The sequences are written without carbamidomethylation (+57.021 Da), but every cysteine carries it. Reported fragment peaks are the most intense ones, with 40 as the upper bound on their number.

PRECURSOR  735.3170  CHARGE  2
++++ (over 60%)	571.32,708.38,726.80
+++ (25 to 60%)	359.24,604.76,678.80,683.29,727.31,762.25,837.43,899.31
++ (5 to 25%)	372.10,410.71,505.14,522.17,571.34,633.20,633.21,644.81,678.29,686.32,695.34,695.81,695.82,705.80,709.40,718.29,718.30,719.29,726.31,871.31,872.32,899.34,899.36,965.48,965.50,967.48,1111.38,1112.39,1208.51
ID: NFY[+79.9663]QEHPDLAR (0.99)
Elemental formula: C62H89N18O22P; Theoretical neutral mass: 1468.6136 Da; Mass error: +3.9 ppm; Matched intensity: 72%; Bonds covered: 7 of 10; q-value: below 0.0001; Protein: Probable ATP-dependent RNA helicase DDX5 (DDX5, P17844); Protein's organism: Homo sapiens
What each peak is: 571.32 [y5] | 726.80 [p-NH3^2] | 708.38 [y6] | 604.76 [y9^2] | 762.25 [b5] | 359.24 [y3] | 899.31 [b6] | 837.43 [y7] | 678.80 [y10^2 13C] | 678.29 [y10^2] | 965.48 [y8] | 505.14 [b3] | 1208.51 [y9] | 686.32 [p-H3PO4^2] | 726.31 [p-H2O^2] | 633.21 [b4] | 871.31 [a6] | 1111.38 [b8] | 410.71 [y7-NH3^2] | 372.10 [internal-Y[+79.9663]Q]

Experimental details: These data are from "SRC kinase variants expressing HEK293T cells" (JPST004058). Organism(s): Homo sapiens. The sample: strain: HEK293T; material: cell lysate; extract: TiO2 phosphopeptide enrichment. The protease used was trypsin.